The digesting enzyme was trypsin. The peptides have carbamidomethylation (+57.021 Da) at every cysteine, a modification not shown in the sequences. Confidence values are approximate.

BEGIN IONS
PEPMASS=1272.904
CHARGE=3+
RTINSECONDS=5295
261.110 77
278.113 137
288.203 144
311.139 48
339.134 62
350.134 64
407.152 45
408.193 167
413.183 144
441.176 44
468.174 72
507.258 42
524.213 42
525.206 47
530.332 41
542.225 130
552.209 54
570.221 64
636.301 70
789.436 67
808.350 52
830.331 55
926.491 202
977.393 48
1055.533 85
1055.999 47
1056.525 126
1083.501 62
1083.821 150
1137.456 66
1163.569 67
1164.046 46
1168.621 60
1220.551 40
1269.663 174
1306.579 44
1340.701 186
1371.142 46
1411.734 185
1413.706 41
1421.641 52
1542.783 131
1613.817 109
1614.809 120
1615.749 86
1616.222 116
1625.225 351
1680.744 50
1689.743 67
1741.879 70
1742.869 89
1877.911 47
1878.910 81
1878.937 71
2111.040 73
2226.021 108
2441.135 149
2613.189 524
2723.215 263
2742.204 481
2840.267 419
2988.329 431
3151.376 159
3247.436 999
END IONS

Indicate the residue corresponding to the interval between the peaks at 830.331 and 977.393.
Taking the difference yields 147.062, in agreement with phenylalanine (F), residue mass 147.068.

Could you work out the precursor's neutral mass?
Multiplying (m/z − 1.00728) by 3 gives a neutral mass of 3815.690 Da.

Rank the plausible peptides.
{"GYGYEPYFVEGDDVDTMHQAMAATLEHCVLEIR": "99%"}

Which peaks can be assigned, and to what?
288.20 is y2 | 530.33 is y4 | 789.44 is y6 | 926.49 is y7 | 1055.53 is y8 | 1168.62 is y9 | 1269.66 is y10 | 1340.70 is y11 | 1411.73 is y12 | 1542.78 is y13 | 1613.82 is y14 | 1741.88 is y15 | 1878.94 is y16 | 2111.04 is y18 | 1056.00 is y18²⁺ | 2226.02 is y19 | 1220.55 is y21²⁺ | 1306.58 is y23²⁺ | 1371.14 is y24²⁺ | 2840.27 is y25 | 3247.44 is y28 | 278.11 is b3 | 441.18 is b4 | 570.22 is b5 | 830.33 is b7 | 977.39 is b8 | 2723.22 is y24-H2O | 1615.75 is y28-NH3²⁺ | 552.21 is b5-H2O | 413.18 is a4 | 542.23 is a5 | 311.14 is internal YF | 350.13 is internal GYE | 408.19 is internal PYF | 507.26 is internal PYFV | 636.30 is internal PYFVE | 1614.81 is y14 isotope | 1742.87 is y15 isotope

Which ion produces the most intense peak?
m/z 3247.436 = y28; the last 28 residues (PYFVEGDDVDTMHQAMAATLEHCVLEIR), charge 1+.

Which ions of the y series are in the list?
y2, y4, y6, y7, y8, y9, y10, y11, y12, y13, y14, y15, y16, y18, y19, y21, y23, y24, y25 and y28.

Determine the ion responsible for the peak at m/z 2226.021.
m/z 2226.021 corresponds to y19, i.e. the last 19 residues (DTMHQAMAATLEHCVLEIR), charge 1+.

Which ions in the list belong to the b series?
b3, b4, b5, b7 and b8.